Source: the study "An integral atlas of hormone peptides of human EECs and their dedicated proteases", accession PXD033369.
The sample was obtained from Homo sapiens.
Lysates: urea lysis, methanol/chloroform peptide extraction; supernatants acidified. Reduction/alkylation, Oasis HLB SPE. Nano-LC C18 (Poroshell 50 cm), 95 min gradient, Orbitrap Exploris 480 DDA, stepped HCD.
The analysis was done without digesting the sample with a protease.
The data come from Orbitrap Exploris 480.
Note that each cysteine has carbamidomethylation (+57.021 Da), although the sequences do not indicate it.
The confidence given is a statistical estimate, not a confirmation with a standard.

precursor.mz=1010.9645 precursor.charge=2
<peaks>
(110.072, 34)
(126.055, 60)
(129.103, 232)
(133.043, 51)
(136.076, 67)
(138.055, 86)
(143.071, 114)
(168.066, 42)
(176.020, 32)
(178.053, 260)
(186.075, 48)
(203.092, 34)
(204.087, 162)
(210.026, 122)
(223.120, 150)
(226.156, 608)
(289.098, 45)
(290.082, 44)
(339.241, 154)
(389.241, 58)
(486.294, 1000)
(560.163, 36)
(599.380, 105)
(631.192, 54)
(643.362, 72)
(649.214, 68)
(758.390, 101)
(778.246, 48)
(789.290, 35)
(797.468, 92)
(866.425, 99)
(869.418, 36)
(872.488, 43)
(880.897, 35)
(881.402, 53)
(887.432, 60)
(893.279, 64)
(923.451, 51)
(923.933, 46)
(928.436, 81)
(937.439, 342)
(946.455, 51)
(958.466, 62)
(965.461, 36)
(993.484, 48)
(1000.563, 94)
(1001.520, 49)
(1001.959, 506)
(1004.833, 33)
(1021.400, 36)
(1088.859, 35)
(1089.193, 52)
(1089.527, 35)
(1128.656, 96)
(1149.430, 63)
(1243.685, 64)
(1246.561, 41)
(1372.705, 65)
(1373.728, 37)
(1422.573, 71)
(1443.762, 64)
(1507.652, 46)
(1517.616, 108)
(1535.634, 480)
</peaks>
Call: ECCQAEDKGACLLPKIE
Certainty: secure, 99%
Chemical formula: C82H137N23O30S3
Error: +4.0 ppm
Explained intensity: 66%
Bonds covered: 13 of 16
Observed mass: 2019.914 Da
Order not shown by the fragments: C3-Q4, G9-A10, C11-L12
Matched peaks:
389.24  y3 +KIE
486.29  y4 +P
599.38  y5 +L
872.49  y7 +CL
1000.56  y9 +GA
1128.66  y10 +K
1243.69  y11 +D
1372.71  y12 +E
1443.76  y13 +A
866.43  y15²⁺ +CQ
946.46  y16²⁺ +C
290.08  b2 +EC
649.21  b5 +CQA
778.25  b6 +E
893.28  b7 +D
1149.43  b10 +KGA
1422.57  b12 +CL
1535.63  b13 +L
880.90  b15²⁺ +PK
937.44  b16²⁺ +I
560.16  b4-H2O
631.19  b5-H2O
1517.62  b13-H2O
928.44  b16-H2O²⁺
1001.96  parent-H2O²⁺
226.16  int PK
289.10  int CQ
339.24  int LPK
133.04  C(cam) immonium
881.40  b15²⁺ 13C